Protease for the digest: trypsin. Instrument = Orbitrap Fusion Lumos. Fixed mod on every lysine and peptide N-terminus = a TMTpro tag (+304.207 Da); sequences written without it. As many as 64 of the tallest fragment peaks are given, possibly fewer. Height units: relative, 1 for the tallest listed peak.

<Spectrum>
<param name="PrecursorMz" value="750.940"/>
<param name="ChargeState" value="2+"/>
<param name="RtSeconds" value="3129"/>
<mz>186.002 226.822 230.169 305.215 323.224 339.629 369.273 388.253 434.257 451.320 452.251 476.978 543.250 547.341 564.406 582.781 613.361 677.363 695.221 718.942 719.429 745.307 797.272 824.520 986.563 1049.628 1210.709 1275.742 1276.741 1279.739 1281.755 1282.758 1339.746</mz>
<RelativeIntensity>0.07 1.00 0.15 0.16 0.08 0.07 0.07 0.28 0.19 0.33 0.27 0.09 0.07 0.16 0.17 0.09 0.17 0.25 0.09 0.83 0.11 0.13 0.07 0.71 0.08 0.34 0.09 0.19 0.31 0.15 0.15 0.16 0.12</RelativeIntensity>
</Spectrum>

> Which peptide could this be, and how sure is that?
M[+15.9949]PQPYIK [probable, 95%]

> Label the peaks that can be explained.
305.215 [intact tag], 451.320 [y(1)], 452.251 [b(1)], 564.406 [y(2)], 613.361 [b(3)-CH4SO], 677.363 [b(3)], 718.942 [precursor-CH4SO²⁺], 824.520 [y(4)], 986.563 [b(6)-CH4SO], 1049.628 [y(6)]